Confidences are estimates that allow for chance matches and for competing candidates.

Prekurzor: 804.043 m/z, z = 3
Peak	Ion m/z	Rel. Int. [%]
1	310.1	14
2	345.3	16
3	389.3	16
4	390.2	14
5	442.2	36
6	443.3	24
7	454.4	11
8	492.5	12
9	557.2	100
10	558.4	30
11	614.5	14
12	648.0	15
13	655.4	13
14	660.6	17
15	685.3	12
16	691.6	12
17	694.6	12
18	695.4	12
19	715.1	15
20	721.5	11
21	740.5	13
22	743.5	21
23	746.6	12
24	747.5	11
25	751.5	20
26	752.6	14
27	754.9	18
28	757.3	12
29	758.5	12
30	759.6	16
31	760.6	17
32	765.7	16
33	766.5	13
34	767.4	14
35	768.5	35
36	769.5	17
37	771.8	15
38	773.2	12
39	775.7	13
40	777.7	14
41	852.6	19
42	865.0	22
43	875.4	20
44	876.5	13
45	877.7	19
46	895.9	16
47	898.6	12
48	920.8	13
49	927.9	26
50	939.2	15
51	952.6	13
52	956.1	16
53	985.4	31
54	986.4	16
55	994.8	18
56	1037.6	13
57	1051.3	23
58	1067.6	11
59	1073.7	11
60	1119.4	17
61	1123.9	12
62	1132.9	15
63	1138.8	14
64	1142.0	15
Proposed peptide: ARVDDHTLTSSNTDFAFSLYK, carrying a sodium ion in place of a proton (+21.982 Da) at an undetermined site
Est. probability: 0.90
Protein match: Serpin domain-containing protein (JEQ12_008022, A0A835ZPL0)
Residues: 33-53
Observed mass: 2409.107 Da
Peaks accounted for: {"310.1": "y2", "875.4": "y7", "614.5": "y10 2+", "442.2": "b4", "557.2": "b5", "768.5": "b14 2+", "877.7": "b16 2+", "985.4": "y17 2+ or b18-H2O 2+", "558.4": "b5 isotope", "876.5": "y7 isotope"}

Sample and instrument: This sample is of Ovis aries origin. For digestion, trypsin was used. Source instrument: LTQ Orbitrap Velos. Fragments were measured at unit resolution, so match them within 0.5 m/z.